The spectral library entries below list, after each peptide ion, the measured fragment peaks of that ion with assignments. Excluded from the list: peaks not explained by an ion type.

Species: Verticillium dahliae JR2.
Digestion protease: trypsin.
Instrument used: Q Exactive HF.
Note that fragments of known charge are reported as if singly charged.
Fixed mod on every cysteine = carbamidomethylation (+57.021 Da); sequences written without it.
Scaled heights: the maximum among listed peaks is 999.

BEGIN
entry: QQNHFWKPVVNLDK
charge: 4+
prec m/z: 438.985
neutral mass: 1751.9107
'129.103','999' "y1-H2O"
'130.087','306' "y1-NH3"
'147.113','367' "y1"
'159.092','198' "W immonium"
'169.134','512' "int PV-CO"
'197.129','250' "int PV"
'200.140','147' "int NL-CO"
'214.118','122' "int VN"
'228.134','139' "int NL"
'240.098','105' "b2-NH3"
'244.129','87' "y2-H2O"
'245.611','49' "b4-H2O++"
'252.108','95' "int NH"
'262.140','559' "y2"
'296.198','49' "int PVV"
'315.180','49' "int WK"
'325.223','98' "int KPV"
'353.157','108' "b3-H2O"
'375.225','271' "y3"
'399.177','88' "int NHF"
'410.241','96' "int PVVN"
'472.243','210' "y4-NH3"
'489.267','410' "y4"
'490.214','138' "b4-H2O"
'491.201','281' "b4-NH3"
'588.335','265' "y5"
'637.282','83' "b5-H2O"
'638.264','286' "b5-NH3"
'687.403','89' "y6"
'784.459','413' "y7"
'824.352','342' "b6-NH3"
'841.368','83' "b6"
'952.441','53' "b7-NH3"
'1049.497','196' "b8-NH3"
'1148.565','143' "b9-NH3"
END
Reliability: 99%

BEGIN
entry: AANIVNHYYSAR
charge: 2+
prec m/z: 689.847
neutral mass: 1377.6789
'110.072','48' "H immonium"
'115.087','120' "a2"
'136.076','86' "Y immonium"
'143.082','150' "b2"
'175.119','226' "y1"
'186.088','62' "int AN"
'200.140','173' "int NI-CO"
'228.134','107' "int NI"
'246.156','36' "y2"
'252.109','38' "int NH"
'257.125','748' "b3"
'299.172','44' "int ANI"
'327.203','38' "int NIV"
'333.188','84' "y3"
'342.214','345' "a4"
'370.208','287' "b4"
'398.241','34' "int ANIV"
'398.691','57' "y6++"
'469.276','43' "b5"
'496.251','192' "y4"
'496.735','42' "y8-NH3++"
'659.316','259' "y5"
'681.333','130' "parent-NH3++"
'796.375','324' "y6"
'893.389','66' "y7-NH3"
'910.418','900' "y7"
'992.467','85' "y8-NH3"
'1009.486','824' "y8"
'1122.567','207' "y9"
'1219.579','62' "y10-NH3"
'1236.613','203' "y10"
'1307.645','70' "y11"
'1378.691','999' "parent"
END
Reliability: 99%